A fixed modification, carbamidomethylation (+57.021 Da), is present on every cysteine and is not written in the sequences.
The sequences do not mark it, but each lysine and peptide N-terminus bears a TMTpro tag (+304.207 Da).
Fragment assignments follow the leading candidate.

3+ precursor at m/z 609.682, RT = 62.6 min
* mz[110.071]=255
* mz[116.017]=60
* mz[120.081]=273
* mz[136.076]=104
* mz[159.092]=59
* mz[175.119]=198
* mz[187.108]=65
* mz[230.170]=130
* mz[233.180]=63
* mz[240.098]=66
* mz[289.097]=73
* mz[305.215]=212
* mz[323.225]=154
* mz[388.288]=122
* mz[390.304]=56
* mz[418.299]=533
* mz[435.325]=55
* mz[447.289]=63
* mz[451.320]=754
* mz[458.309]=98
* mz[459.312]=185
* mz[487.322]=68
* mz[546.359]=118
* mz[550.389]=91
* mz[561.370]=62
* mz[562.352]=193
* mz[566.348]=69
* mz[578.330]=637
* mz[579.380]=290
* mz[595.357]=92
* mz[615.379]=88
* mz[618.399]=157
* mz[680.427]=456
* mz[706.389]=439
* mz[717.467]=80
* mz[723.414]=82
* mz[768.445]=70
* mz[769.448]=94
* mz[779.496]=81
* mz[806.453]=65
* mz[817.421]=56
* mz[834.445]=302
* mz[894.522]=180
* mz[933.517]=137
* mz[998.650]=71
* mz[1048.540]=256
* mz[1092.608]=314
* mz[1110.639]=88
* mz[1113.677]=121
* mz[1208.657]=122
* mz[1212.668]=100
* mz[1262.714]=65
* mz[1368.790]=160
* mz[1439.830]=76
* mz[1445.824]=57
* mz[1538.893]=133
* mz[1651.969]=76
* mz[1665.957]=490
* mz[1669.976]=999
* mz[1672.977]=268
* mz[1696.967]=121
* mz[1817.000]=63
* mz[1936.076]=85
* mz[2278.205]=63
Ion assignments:
| m/z | ion |
|---|---|
| 451.320 | y1 |
| 578.330 | b2 |
| 418.299 | b1 |
| 680.427 | y3 |
| 706.389 | b3 |
| 834.445 | b4 |
| 579.380 | y2 |
| 1048.540 | b6 |
| 305.215 | tag ion |
| 562.352 | y2-NH3 |
| 894.522 | y5 |
| 933.517 | b5 |
| 779.496 | y4 |
| 806.453 | a4 |
| 561.370 | y2-H2O |
| 390.304 | a1 |
| 817.421 | b4-NH3 |
Match: LCQQVDVTQK (99%)
PTMs: only the fixed ones
Molecular formula: C66[13C]14H137N17[15N]4O24S
Monoisotopic mass: 1826.0217 Da
Matched intensity: 42%
Backbone bonds with an ion: 9 of 9
Protein: Mitofusin-1 (Mfn1, Q8R4Z9)
Precursor neutral mass: 1826.024 Da
Residues the ladder does not order: none

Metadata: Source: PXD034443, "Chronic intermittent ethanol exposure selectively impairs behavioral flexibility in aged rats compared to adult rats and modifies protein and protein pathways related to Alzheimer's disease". Taxonomy: Rattus norvegicus. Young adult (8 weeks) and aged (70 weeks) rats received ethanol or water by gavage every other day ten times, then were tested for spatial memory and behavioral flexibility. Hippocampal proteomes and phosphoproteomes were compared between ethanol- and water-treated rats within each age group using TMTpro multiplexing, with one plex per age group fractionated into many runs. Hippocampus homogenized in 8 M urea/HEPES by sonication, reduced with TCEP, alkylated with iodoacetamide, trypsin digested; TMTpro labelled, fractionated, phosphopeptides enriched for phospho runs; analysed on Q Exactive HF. Proteolysis: trypsin. Data were collected on Q Exactive HF.